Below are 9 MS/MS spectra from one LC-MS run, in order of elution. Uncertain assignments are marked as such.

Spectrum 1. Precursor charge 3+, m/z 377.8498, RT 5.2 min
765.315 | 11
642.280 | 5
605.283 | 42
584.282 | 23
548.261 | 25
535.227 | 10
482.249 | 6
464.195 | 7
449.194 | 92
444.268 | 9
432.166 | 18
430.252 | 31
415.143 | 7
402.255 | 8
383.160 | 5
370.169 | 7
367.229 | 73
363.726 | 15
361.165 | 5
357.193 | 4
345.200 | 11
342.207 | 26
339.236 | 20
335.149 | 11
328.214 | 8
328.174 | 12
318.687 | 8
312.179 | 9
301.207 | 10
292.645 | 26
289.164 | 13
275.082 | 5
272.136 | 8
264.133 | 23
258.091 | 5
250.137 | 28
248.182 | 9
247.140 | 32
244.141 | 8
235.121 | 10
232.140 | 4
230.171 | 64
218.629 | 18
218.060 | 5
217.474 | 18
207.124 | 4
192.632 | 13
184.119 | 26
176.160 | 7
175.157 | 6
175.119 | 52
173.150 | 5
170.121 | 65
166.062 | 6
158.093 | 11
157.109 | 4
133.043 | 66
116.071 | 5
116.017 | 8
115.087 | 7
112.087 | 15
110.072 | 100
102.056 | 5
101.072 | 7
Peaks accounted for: 175.12 = y1 | 289.16 = y2 | 449.19 = y3 | 548.26 = y4 | 605.28 = y5 | 765.32 = y6 | 383.16 = y6++ | 367.23 = b1 | 184.12 = b1++ | 264.13 = b2++ | 584.28 = b3 | 292.65 = b3++ | 157.11 = y1-H2O | 158.09 = y1-NH3 | 272.14 = y2-NH3 | 432.17 = y3-NH3 | 339.24 = a1 | 218.06 = internal C(cam)G | 275.08 = internal C(cam)N | 110.07 = Imm-H | 112.09 = Imm-R-NH3 | 133.04 = Imm-C(cam) | 230.17 = cleaved tag
Sequence: (tmt)-HC(cam)GVC(cam)NR (confidence 99%)
Taxon: Rattus norvegicus | Order not shown by the fragments: none

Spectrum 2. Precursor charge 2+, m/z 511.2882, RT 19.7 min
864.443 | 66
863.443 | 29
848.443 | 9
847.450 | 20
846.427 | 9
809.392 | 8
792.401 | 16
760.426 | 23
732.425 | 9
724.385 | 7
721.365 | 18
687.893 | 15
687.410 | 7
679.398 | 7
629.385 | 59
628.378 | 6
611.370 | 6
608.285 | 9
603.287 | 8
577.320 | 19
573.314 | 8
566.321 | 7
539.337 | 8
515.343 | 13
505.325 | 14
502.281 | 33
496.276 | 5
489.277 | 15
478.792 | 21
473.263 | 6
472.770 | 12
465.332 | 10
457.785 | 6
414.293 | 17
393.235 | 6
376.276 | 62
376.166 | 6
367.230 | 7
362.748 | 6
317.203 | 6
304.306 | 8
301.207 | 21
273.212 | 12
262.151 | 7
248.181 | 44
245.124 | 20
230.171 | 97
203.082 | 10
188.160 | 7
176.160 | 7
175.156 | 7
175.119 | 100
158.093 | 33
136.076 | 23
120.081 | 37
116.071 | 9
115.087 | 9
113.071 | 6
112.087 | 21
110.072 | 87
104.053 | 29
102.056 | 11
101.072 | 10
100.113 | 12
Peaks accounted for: 175.12 = y1 | 262.15 = y2 | 608.29 = y5 | 721.37 = y6 | 301.21 = b1 | 414.29 = b2 | 515.34 = b3 | 629.39 = b4 | 760.43 = b5 | 847.45 = b6 | 158.09 = y1-NH3 | 245.12 = y2-NH3 | 376.17 = y3-NH3 | 611.37 = b4-H2O | 273.21 = a1 | 732.43 = a5 | 502.28 = precursor-H2O++ | 104.05 = Imm-M | 112.09 = Imm-R-NH3 | 230.17 = cleaved tag
Sequence: (tmt)-ALTNMSR (confidence 99%)
Taxon: Rattus norvegicus | Order not shown by the fragments: none

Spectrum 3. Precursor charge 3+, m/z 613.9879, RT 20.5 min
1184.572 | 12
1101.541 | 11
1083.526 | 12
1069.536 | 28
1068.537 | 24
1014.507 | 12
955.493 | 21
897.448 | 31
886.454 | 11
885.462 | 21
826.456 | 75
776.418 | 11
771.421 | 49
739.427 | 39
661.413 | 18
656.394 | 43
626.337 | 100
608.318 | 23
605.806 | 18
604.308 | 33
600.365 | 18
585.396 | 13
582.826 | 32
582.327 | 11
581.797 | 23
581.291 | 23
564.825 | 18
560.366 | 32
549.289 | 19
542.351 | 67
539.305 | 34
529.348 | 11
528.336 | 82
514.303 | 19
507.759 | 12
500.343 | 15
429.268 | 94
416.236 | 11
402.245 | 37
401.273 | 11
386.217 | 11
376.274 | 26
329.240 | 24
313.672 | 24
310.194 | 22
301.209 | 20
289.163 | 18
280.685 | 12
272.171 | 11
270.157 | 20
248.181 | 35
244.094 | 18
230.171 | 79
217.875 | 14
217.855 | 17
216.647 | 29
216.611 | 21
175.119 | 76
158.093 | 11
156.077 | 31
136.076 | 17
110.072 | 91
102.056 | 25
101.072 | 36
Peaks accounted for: 175.12 = y1 | 289.16 = y2 | 402.25 = y3 | 539.31 = y4 | 270.16 = y4++ | 626.34 = y5 | 313.67 = y5++ | 739.43 = y6 | 826.46 = y7 | 955.49 = y8 | 1069.54 = y9 | 1184.57 = y10 | 301.21 = b1 | 429.27 = b2 | 528.34 = b3 | 656.39 = b4 | 771.42 = b5 | 885.46 = b6 | 1014.51 = b7 | 1101.54 = b8 | 158.09 = y1-NH3 | 1083.53 = b8-H2O | 401.27 = a2 | 500.34 = a3 | 608.32 = precursor-NH3+++ | 244.09 = internal QD | 101.07 = Imm-Q | 102.06 = Imm-E | 110.07 = Imm-H | 230.17 = cleaved tag
Sequence: (tmt)-AQVQDNESLSHLNR (confidence 99%)
Taxon: Rattus norvegicus | Order not shown by the fragments: none

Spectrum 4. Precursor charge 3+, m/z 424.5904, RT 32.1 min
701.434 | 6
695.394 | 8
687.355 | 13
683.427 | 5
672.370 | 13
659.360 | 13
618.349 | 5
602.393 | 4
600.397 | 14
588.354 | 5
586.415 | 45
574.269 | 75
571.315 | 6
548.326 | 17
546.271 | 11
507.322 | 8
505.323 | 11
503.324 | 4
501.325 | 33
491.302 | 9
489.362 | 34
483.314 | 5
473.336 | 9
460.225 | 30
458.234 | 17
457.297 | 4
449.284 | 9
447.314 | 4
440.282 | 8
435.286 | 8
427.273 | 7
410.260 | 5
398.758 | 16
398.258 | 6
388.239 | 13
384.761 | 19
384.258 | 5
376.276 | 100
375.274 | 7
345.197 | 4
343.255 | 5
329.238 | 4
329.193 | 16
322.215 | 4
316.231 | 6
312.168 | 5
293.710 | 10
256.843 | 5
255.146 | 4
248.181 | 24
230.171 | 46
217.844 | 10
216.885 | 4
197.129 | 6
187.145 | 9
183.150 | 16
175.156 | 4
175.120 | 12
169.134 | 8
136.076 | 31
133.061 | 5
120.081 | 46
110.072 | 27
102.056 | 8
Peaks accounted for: 175.12 = y1 | 329.19 = y3 | 458.23 = y4 | 571.32 = y5 | 672.37 = y6 | 388.24 = b2 | 501.33 = b3 | 600.40 = b4 | 701.43 = b5 | 255.15 = y2-NH3 | 312.17 = y3-NH3 | 483.31 = b3-H2O | 683.43 = b5-H2O | 473.34 = a3 | 102.06 = Imm-E | 230.17 = cleaved tag
Sequence: (tmt)-GTIVTIEGPR (confidence 99%)
Taxon: Rattus norvegicus | Order not shown by the fragments: G1-T2, G8-P9

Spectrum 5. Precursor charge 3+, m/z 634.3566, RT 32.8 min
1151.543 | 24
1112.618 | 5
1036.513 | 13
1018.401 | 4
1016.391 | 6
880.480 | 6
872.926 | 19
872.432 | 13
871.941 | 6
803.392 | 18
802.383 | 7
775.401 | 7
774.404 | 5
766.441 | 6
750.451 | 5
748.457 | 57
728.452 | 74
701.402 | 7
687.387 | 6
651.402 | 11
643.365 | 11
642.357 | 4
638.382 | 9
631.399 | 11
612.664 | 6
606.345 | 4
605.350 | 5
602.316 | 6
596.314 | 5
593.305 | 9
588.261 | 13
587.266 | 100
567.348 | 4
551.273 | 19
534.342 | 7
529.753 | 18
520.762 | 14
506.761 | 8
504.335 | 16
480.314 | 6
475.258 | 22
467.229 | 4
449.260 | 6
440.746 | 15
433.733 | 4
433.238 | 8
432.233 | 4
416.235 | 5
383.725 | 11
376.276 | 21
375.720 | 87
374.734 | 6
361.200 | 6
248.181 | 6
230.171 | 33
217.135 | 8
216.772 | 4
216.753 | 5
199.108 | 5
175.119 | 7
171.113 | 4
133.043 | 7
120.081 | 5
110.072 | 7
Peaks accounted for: 376.28 = y1 | 504.34 = y2 | 651.40 = y3 | 748.46 = y4 | 374.73 = y4++ | 480.31 = b2 | 567.35 = b3 | 638.38 = b4 | 766.44 = b5 | 383.73 = b5++ | 880.48 = b6 | 440.75 = b6++ | 520.76 = b7++ | 432.23 = b6-NH3++ | 110.07 = Imm-H | 120.08 = Imm-F | 133.04 = Imm-C(cam) | 230.17 = cleaved tag
Sequence: (tmt)-LHSAQNC(cam)LPFQK(tmt) (confidence 99%)
Taxon: Rattus norvegicus | Order not shown by the fragments: L1-H2

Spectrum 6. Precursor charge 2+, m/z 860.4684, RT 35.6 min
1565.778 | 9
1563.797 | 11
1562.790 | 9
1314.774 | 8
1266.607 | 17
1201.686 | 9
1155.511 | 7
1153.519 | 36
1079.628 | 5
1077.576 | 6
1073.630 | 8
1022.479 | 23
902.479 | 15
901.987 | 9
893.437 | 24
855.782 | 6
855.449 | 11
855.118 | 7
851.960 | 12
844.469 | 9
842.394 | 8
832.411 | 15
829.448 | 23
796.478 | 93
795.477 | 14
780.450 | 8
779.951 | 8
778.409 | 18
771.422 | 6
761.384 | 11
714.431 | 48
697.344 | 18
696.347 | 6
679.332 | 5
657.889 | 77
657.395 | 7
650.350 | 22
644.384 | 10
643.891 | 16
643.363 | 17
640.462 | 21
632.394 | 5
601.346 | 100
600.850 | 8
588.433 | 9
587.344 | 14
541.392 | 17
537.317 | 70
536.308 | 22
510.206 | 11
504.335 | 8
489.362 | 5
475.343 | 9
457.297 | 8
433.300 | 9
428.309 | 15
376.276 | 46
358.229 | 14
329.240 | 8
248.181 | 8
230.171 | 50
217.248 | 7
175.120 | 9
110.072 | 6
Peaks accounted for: 376.28 = y1 | 433.30 = y2 | 504.34 = y3 | 632.39 = y4 | 1077.58 = y7 | 358.23 = b1 | 457.30 = b2 | 643.36 = b4 | 771.42 = b5 | 851.96 = precursor-NH3++ | 230.17 = cleaved tag
Sequence: (tmt)-QVADQMWQAGK(tmt) (confidence 90%)
Taxon: Rattus norvegicus | Order not shown by the fragments: A3-D4, M6-W7

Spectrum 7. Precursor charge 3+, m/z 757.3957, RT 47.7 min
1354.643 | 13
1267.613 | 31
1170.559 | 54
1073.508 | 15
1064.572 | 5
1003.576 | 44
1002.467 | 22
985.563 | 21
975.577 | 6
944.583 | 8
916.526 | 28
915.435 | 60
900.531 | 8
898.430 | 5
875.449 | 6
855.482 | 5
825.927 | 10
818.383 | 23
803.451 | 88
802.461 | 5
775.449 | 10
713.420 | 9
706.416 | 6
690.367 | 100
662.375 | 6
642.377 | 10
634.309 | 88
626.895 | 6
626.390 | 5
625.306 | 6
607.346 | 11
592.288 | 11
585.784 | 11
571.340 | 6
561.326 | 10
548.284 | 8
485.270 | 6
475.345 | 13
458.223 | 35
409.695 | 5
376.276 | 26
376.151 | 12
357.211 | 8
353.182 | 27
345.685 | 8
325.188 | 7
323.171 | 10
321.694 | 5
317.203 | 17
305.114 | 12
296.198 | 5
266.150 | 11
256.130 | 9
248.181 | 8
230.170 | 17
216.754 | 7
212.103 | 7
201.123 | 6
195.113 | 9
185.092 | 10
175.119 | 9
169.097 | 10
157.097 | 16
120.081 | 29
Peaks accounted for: 175.12 = y1 | 592.29 = y5 | 818.38 = y7 | 409.70 = y7++ | 915.44 = y8 | 458.22 = y8++ | 1002.47 = y9 | 1073.51 = y10 | 1170.56 = y11 | 585.78 = y11++ | 1267.61 = y12 | 634.31 = y12++ | 1354.64 = y13 | 317.20 = b1 | 561.33 = b3 | 690.37 = b4 | 803.45 = b5 | 1003.58 = b7 | 625.31 = y12-H2O++ | 985.56 = b7-H2O | 662.38 = a4 | 975.58 = a7 | 157.10 = internal SP-CO | 169.10 = internal PA | 185.09 = internal SP | 195.11 = internal PP | 201.12 = internal IS | 256.13 = internal PAS | 266.15 = internal PPA | 353.18 = internal SPPA | 120.08 = Imm-F | 230.17 = cleaved tag
Sequence: (tmt)-SPFEIISPPASPPEMTGQR (confidence 99%)
Order not shown by the fragments: P2-F3, P13-E14, M15-Q18

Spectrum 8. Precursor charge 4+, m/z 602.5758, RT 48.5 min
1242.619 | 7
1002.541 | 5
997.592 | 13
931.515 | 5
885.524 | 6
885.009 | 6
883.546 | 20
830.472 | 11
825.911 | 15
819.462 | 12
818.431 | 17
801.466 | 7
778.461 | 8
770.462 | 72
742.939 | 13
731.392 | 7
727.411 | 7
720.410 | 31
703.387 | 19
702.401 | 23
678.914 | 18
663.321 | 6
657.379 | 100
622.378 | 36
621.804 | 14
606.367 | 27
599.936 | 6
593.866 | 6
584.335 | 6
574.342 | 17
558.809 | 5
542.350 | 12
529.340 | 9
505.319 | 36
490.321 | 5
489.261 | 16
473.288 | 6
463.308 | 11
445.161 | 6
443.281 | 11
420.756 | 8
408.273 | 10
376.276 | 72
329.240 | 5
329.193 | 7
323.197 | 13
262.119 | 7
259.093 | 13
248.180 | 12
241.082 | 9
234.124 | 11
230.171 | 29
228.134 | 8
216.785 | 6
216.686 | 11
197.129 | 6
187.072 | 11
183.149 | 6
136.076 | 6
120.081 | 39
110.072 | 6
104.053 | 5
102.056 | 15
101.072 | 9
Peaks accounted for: 376.28 = y1 | 505.32 = y2 | 606.37 = y3 | 720.41 = y4 | 329.24 = b1 | 443.28 = b2 | 542.35 = b3 | 657.38 = b4 | 770.46 = b5 | 883.55 = b6 | 997.59 = b7 | 702.40 = y4-H2O | 703.39 = y4-NH3 | 801.47 = y5-H2O | 187.07 = internal GE | 228.13 = internal IN | 234.12 = internal NF-CO | 241.08 = internal EE-H2O | 259.09 = internal EE | 262.12 = internal NF | 445.16 = internal GEEE | 102.06 = Imm-E | 120.08 = Imm-F | 230.17 = cleaved tag
Sequence: (tmt)-VNVDIINFGEEEVNTEK(tmt) (confidence 99%)
Taxon: Rattus norvegicus | Order not shown by the fragments: F8-V13

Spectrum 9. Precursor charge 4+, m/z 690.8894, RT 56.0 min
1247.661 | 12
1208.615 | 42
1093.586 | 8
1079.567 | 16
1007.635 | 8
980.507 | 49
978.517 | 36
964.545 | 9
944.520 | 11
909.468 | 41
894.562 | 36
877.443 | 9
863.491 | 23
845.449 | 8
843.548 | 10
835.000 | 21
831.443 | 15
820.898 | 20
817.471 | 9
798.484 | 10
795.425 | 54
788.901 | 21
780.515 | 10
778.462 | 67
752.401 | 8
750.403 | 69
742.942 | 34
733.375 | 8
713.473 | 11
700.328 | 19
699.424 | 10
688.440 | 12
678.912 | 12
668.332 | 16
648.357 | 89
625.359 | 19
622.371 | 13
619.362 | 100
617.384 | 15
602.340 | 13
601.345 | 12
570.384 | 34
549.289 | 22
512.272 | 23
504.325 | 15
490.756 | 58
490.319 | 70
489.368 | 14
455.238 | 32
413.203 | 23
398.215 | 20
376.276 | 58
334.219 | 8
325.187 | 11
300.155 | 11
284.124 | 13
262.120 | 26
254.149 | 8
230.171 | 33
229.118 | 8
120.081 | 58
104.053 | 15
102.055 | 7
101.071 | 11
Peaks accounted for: 376.28 = y1 | 843.55 = y6 | 699.42 = b5 | 798.48 = b6 | 120.08 = Imm-F | 230.17 = cleaved tag
Sequence: (tmt)-DIALGVFDVVVTDPSC(cam)PASVLK(tmt) (confidence 60%)
Looks chimeric with: (tmt)-GFDVFNALDLMENK(tmt) (3+, m/z 691.04): 490.32 = y2 | 549.29 = b3 | 619.36 = y3 | 648.36 = b4 | 750.40 = y4 | 795.43 = b5 | 863.49 = y5 | 909.47 = b6 | 978.52 = y6 | 980.51 = b7 | 1093.59 = b8 | 1208.62 = b9

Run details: Sample: Rattus norvegicus. Proteolysis: trypsin. Tandem mass spectra were obtained on Q Exactive HF by means of HCD fragmentation.